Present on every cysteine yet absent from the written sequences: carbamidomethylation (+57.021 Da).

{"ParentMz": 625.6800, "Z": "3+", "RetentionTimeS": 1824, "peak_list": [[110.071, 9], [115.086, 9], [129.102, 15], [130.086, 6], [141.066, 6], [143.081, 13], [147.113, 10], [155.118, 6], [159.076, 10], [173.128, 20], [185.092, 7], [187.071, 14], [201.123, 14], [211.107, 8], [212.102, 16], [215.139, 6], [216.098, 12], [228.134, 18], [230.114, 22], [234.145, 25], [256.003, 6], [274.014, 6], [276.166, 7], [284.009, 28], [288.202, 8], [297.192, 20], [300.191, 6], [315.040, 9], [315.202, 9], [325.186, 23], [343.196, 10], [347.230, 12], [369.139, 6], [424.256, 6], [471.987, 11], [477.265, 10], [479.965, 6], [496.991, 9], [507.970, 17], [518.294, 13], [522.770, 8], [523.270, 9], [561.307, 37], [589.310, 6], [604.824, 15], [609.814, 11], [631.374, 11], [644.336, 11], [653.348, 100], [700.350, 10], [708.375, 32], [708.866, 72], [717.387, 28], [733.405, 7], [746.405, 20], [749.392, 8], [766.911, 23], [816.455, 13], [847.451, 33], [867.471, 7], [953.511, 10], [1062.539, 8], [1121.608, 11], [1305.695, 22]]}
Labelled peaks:
- 147.11: y1 +K
- 234.15: y2 +S
- 347.23: y3 +L
- 717.39: y7
- 816.46: y8 +V
- 953.51: y9 +H
- 477.27: y9 2+
- 1121.61: y11 +PA
- 561.31: y11 2+
- 604.82: y12 2+ +S
- 1305.70: y13 +P
- 653.35: y13 2+
- 766.91: y15 2+ +VQ
- 143.08: b2 +AA
- 230.11: b3 +S
- 343.20: b4 +I
- 129.10: y1-H2O
- 130.09: y1-NH3
- 644.34: y13-H2O 2+
- 708.38: y14-H2O 2+
- 708.87: y14-NH3 2+
- 212.10: b3-H2O
- 325.19: b4-H2O
- 424.26: b5-H2O
- 115.09: a2
- 315.20: a4
- 141.07: int(AS-H2O)
- 159.08: int(AS)
- 173.13: int(SI-CO)
- 185.09: int(PS)
- 201.12: int(SI)
- 228.13: int(VQ)
- 300.19: int(SIV)
- 589.31: int(PSPAHV)
- 110.07: imm(H)
Sequence: AASIVQPSPAHVGQQGLSK
Assignment confidence: 90%
PTMs: none; Formula: C81H135N25O26; Monoisotopic mass: 1874.0010 Da; Precursor error: +9.1 ppm; Intensity explained: 67%; Stretches of unproven order: V5-Q6, P9-A10, G13-G16

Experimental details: The sample was obtained from Homo sapiens. Tandem mass spectra were obtained by HCD.